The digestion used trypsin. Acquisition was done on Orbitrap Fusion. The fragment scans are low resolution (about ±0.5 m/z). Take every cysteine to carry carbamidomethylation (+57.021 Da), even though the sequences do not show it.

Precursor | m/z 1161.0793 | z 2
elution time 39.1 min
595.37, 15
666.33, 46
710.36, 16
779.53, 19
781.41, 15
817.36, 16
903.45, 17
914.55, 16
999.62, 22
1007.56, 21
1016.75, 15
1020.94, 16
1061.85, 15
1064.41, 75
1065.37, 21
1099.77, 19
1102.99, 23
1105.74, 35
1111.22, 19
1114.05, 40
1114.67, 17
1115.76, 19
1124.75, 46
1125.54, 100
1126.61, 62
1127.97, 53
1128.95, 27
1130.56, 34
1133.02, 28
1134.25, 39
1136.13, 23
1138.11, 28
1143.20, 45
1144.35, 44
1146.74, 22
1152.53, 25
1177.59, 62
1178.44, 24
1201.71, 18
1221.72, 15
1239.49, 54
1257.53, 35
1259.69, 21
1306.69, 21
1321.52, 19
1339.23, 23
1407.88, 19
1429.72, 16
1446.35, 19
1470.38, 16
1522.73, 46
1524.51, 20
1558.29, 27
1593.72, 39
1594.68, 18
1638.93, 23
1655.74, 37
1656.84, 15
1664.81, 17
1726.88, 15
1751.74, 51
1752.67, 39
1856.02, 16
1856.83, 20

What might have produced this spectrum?
AQVASISAADTEIGDLIAEAM[+15.9949]TK - very strong, 99%

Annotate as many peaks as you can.
y6 666.33 | b8-H2O 710.36 | b9-H2O 781.41 | y9 1007.56 | y10 1064.41 | y10 13C 1065.37 | y22^2+ 1125.54 | y11 1177.59 | y11 13C 1178.44 | b13-H2O 1239.49 | b13 1257.53 | y12 1306.69 | b15 1429.72 | y14 1522.73 | y15 1593.72 | y15 13C 1594.68 | b17 1655.74 | b17 13C 1656.84 | y16 1664.81 | b18 1726.88 | y17 1751.74 | y17 13C 1752.67

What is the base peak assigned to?
m/z 1125.54 is identified as y22^2+, representing the last 22 residues (QVASISAADTEIGDLIAEAMTK), charge 2+.